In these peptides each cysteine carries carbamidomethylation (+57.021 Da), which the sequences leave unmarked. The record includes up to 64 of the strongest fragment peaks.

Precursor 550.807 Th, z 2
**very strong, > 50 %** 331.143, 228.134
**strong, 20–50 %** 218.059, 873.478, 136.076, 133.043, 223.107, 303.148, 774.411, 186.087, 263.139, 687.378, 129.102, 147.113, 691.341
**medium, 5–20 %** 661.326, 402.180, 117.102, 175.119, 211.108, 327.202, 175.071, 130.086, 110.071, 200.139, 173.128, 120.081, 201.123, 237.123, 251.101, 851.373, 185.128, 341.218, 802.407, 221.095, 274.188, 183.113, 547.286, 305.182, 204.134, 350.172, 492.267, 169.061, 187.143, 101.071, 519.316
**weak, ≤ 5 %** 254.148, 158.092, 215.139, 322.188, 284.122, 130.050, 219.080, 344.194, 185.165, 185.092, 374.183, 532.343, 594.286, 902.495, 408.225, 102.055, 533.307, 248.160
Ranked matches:
1. VQVLNGSEVR, probability 99%
Modified residues: none | Share of listed intensity explained: 26% | Bond coverage: 6 of 9 | Stretches of unproven order: V1-Q2, G6-E8
Labelled peaks: imm Q 101.07, imm E 102.06, y1-17 158.09, y1 175.12, a2 200.14, b2-17 211.11, b2 228.13, y2 274.19, b3 327.20, internal QVL 341.22, y9-18^2 492.27, y5 547.29, y6 661.33, y7 774.41, y8 873.48

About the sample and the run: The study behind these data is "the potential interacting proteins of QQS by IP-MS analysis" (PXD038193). The material is from Arabidopsis thaliana. The proteins underwent trypsin digestion. Which instrument and fragmentation? LTQ and HCD.